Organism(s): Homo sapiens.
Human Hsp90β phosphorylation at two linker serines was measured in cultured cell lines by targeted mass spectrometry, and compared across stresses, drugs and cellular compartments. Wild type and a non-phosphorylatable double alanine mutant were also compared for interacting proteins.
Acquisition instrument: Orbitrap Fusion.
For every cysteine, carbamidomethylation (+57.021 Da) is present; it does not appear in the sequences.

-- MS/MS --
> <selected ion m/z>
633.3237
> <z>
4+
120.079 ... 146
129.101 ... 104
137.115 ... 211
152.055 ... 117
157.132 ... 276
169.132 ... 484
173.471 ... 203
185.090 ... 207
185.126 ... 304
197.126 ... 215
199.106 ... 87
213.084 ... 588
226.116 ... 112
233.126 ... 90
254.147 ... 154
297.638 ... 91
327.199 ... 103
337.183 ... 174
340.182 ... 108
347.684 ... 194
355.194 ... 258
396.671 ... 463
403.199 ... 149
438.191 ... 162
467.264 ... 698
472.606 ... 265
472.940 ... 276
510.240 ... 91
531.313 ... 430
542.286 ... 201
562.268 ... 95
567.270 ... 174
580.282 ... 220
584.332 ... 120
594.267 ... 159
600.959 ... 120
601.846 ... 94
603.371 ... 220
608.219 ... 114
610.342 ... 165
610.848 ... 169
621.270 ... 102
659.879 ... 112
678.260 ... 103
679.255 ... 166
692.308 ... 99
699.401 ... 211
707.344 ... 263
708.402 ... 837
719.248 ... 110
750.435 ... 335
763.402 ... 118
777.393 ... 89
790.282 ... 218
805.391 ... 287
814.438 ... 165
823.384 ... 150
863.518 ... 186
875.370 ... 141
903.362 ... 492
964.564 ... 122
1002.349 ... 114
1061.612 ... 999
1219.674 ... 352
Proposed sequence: IACR(+10)S(ph)PQPDPVGTPTIFK(+8)PQSK(+8)
Confidence: 99%
Mods: a heavy SILAC label on R4, phosphorylation on S5, a heavy SILAC label on K18 and a heavy SILAC label on K22
Chemical formula: C89[13C]18H175N22[15N]8O35PS
Backbone bonds with an ion: 12 of 21
Protein: Proliferation marker protein Ki-67 (MKI67, P46013)
Organism: Homo sapiens
Precursor neutral mass: 2529.266 Da
Residues the ladder does not order: I1-A2, C3-S5, P6-Q7, P8-D9, G12-T13, P19-K22
Interpreted peaks: 120.079 F immonium | 137.115 y1-H2O | 157.132 a2 | 169.132 internal-PV-CO | 185.090 internal-PD-CO | 185.126 b2 | 197.126 internal-PV | 199.106 internal-TP | 213.084 internal-PD | 226.116 internal-PQ | 254.147 internal-PVG | 355.194 internal-PVGT | 403.199 b7-H3PO4++ | 438.191 internal-PQPD | 467.264 y4 | 472.606 y13+++ | 472.940 y13+++ iso1 | 531.313 y9++ | 567.270 internal-PDPVGT | 580.282 b5-H3PO4 | 603.371 y5 | 610.342 y11++ | 610.848 y11++ iso1 | 659.879 y12++ | 678.260 b5 | 699.401 y13-H2O++ | 708.402 y13++ | 750.435 y6 | 805.391 b7-H3PO4 | 814.438 y15++ | 863.518 y7 | 875.370 a7 | 903.362 b7 | 964.564 y8 | 1061.612 y9 | 1219.674 y11